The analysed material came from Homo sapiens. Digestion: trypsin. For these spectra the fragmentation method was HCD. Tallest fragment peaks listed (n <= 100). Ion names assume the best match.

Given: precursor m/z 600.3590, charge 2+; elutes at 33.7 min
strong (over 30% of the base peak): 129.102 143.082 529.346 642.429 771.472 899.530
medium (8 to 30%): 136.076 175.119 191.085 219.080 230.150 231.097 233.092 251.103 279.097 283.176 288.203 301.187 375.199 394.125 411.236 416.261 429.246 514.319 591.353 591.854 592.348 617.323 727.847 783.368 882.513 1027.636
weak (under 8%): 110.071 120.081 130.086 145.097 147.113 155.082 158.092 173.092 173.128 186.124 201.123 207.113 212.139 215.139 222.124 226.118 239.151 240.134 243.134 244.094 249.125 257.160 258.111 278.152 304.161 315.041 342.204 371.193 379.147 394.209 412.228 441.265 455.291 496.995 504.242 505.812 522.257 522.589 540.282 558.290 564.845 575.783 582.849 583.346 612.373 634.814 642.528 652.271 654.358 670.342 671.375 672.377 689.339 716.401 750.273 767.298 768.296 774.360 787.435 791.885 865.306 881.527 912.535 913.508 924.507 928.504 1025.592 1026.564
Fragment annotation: a2 = 145.097 | b2-H2O = 155.082 | y1-NH3 = 158.092 | b2 = 173.092 | y1 = 175.119 | internal TK-H2O = 212.139 | internal EL-CO = 215.139 | internal TK = 230.150 | internal EL = 243.134 | internal KQ = 257.160 | internal QE = 258.111 | b3-H2O = 283.176 | y2 = 288.203 | b3 = 301.187 | internal QEL = 371.193 | b4-H2O = 411.236 | y3 = 416.261 | b4 = 429.246 | y7-H2O 2+ = 441.265 | y8 2+ = 514.319 | y4 = 529.346 | b5-H2O = 540.282 | b5 = 558.290 | y9 2+ = 564.845 | precursor-H2O 2+ = 591.353 | precursor-H2O 2+ isotope = 591.854 | y5 = 642.429 | b6 = 671.375 | y6 = 771.472 | y7-H2O = 881.527 | y7-NH3 = 882.513 | y7 = 899.530 | b9 = 1025.592
Matches:
1. ATKQELLQLR | 0.99
Formula: C52H94N16O16 | Matched intensity: 52% | From protein: Cingulin (CGN, Q9P2M7) | Neutral mass: 1198.703 Da | Residues the ladder does not order: none